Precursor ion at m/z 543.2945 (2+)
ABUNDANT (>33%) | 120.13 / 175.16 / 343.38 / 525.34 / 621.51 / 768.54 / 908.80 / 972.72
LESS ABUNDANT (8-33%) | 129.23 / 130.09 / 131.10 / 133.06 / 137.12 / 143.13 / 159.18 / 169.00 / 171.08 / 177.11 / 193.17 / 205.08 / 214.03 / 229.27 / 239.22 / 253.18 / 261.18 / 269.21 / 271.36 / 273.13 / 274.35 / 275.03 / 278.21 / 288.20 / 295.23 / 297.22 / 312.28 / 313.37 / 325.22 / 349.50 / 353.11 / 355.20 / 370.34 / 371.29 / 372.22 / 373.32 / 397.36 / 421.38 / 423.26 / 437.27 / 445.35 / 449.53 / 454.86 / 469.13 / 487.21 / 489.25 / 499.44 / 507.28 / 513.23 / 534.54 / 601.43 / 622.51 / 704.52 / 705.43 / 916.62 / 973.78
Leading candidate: LGFM(+15.99)SLFVR
P(correct): 99%
Modifications: oxidation on M4 | Formula: C51H80N12O12S | Monoisotopic mass: 1084.5739 Da | Precursor mass error: +0.5 ppm | Intensity explained: 26% | Cleavages seen: 7 of 8 | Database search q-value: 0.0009 | Precursor neutral mass: 1084.574 Da | Order not fixed by the main ion series: S5-L6
Assigned peaks: y1 175.16, y2 274.35, y3 421.38, y5 621.51, y6 768.54, y8 972.72, b2 171.08, imm F 120.13, y5 isotope 622.51, y8 isotope 973.78

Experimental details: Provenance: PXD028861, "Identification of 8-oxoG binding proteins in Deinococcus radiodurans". The sample was prepared from Deinococcus radiodurans R1 = ATCC 13939 = DSM 20539. Sample conditions: strain: R1 (ATCC 13939); material: whole-cell lysate; genotype: wild type; treatment: 8-oxoG-modified RNA bait; medium: TGY; time: harvested at OD600 0.8; extract: RNA affinity pull-down eluate. Proteolysis was carried out with trypsin. The spectra were recorded with HCD fragmentation. Fragment m/z values are accurate only to about 0.5.